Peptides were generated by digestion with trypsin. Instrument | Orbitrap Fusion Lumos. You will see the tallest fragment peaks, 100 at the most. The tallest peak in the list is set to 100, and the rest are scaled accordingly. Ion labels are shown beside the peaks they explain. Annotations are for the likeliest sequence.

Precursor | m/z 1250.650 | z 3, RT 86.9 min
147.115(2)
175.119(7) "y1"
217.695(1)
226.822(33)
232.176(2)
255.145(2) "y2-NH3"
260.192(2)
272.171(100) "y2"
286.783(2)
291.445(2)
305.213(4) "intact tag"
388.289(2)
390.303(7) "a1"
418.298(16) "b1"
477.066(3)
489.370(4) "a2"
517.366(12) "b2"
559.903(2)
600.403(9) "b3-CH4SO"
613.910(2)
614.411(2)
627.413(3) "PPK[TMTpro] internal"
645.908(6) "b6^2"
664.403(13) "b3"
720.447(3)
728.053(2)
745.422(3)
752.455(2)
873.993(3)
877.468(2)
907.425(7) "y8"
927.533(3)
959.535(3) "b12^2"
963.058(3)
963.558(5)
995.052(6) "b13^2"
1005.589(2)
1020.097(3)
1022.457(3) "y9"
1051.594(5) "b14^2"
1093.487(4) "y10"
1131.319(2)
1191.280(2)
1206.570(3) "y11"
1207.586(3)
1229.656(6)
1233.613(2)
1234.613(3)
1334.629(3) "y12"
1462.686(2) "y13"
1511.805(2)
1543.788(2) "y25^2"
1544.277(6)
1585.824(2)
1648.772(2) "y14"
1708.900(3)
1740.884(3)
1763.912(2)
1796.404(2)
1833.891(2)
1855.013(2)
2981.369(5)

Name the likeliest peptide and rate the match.
1. [TMTpro]-IVM[Oxidation]PPK[TMTpro]PDENTAALWQQLADAQSSFDPR: 0.99

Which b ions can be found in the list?
b1, b2, b3, b6, b12, b13 and b14.

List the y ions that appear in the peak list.
y1, y2, y8, y9, y10, y11, y12, y13, y14 and y25.

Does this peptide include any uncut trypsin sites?
Zero.

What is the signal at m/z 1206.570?
m/z 1206.570 = y11; the last 11 residues (LADAQSSFDPR), charge 1+.